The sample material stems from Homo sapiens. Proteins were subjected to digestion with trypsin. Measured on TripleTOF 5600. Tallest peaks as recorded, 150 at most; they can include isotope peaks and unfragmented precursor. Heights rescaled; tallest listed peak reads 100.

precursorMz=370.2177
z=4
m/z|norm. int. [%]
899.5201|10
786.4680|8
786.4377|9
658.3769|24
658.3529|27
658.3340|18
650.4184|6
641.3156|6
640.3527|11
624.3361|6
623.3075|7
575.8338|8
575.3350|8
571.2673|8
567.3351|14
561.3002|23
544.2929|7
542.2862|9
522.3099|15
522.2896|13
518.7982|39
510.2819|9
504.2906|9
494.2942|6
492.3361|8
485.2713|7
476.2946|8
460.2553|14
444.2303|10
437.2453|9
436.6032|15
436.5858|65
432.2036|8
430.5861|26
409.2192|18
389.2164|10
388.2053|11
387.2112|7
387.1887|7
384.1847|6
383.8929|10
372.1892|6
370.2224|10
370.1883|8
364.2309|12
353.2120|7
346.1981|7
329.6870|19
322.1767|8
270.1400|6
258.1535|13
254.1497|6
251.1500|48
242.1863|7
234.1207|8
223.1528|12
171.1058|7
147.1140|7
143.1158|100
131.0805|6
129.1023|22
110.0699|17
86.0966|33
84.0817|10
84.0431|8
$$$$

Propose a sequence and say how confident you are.
GIGTLHLKPTANQK
Estimated confidence: confident

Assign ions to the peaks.
immonium Q-NH3 = 84.04, immonium K-NH3 = 84.08, immonium L/I = 86.10, immonium H = 110.07, y1-H2O = 129.10, a2 = 143.12, y1 = 147.11, int(LK) = 242.19, int(LH) = 251.15, y9+++ = 346.20, y3-NH3 = 372.19, y10+++ = 383.89, int(PTAN) = 384.18, y3 = 389.22, int(GTLH) = 409.22, y12+++ = 436.59, y4 = 460.26, int(HLKP) = 476.29, y9-NH3++ = 510.28, y9++ = 518.80, y5 = 561.30, y10++ = 575.34, y10++ isotope = 575.83, y6-H2O = 640.35, y6-NH3 = 641.32, y6 = 658.35, y7 = 786.44, y8 = 899.52